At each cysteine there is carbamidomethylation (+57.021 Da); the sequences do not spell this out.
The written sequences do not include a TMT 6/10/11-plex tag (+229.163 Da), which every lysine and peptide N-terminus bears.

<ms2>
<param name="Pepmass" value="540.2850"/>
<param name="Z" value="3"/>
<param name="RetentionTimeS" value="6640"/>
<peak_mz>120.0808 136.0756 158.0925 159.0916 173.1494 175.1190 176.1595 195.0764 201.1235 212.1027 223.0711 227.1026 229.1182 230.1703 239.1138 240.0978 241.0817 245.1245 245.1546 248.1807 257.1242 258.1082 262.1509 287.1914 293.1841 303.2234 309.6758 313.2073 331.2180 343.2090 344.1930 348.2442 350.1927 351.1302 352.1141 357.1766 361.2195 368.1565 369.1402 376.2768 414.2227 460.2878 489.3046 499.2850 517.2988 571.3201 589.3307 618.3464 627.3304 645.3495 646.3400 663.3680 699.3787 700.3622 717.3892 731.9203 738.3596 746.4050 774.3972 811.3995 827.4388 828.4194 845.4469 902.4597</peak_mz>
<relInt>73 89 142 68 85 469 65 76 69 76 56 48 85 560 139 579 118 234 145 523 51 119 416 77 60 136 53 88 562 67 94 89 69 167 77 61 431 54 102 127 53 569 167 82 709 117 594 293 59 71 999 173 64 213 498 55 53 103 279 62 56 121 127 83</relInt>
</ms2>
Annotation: 175.1190 is y1+; 262.1509 is y2+; 361.2195 is y3+; 460.2878 is y4+; 589.3307 is y5+; 717.3892 is y6+; 845.4469 is y7+; 331.2180 is b1+; 517.2988 is b2+; 646.3400 is b3+; 774.3972 is b4+; 902.4597 is b5+; 158.0925 is y1-NH3+; 245.1245 is y2-NH3+; 343.2090 is y3-H2O+; 344.1930 is y3-NH3+; 571.3201 is y5-H2O+; 699.3787 is y6-H2O+; 700.3622 is y6-NH3+; 350.1927 is y6-H2O++; 827.4388 is y7-H2O+; 828.4194 is y7-NH3+; 414.2227 is y7-H2O++; 499.2850 is b2-H2O+; 303.2234 is a1+; 489.3046 is a2+; 618.3464 is a3+; 746.4050 is a4+; 201.1235 is int EV-CO; 229.1182 is int EV; 240.0978 is int EQ-H2O; 257.1242 is int QQ; 258.1082 is int EQ; 357.1766 is int QEV; 159.0916 is imm. W; 230.1703 is tag ion
Match: TWEQQQEVVSR (0.99)
Theoretical neutral mass: 1617.8314 Da
Share of listed intensity explained: 77%
Backbone bonds with an ion: 10 of 10
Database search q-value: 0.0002
Order not fixed by the main ion series: none

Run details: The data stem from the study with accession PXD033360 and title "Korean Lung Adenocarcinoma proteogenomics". Biological source: Homo sapiens. The sample: material: lung tissue; clinical group: never-smoker lung adenocarcinoma without EGFR or ALK alteration; extract: tryptic peptides, high-pH reversed-phase fraction, global proteome; fraction: 1. The enzyme used for digestion was trypsin. Fragmentation was carried out by HCD, with Q Exactive as the instrument.